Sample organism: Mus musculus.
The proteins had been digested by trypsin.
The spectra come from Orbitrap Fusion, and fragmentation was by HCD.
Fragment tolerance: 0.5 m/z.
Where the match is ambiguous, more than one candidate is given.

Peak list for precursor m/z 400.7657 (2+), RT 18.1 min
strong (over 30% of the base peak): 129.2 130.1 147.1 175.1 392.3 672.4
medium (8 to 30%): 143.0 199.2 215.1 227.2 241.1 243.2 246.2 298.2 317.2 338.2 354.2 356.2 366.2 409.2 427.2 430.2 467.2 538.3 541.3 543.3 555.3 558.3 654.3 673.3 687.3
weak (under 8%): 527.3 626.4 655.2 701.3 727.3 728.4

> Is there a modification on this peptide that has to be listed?
The answer is no.

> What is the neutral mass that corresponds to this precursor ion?
Subtract 1.00728 from the m/z and multiply the result by 2: 799.517 Da.

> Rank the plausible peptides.
KELLAVK (confidence 0.99)

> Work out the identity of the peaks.
129.2 = y(1)-H2O, 147.1 = y(1), 241.1 = b(2)-NH3, 246.2 = y(2), 317.2 = y(3), 354.2 = b(3)-NH3, 430.2 = y(4), 467.2 = b(4)-NH3, 527.3 = a(5), 538.3 = b(5)-NH3, 543.3 = y(5), 555.3 = b(5), 626.4 = a(6), 654.3 = b(6), 655.2 = b(6) isotope, 672.4 = y(6), 673.3 = y(6) isotope

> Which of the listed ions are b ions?
b5 and b6.

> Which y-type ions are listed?
y1, y2, y3, y4, y5 and y6.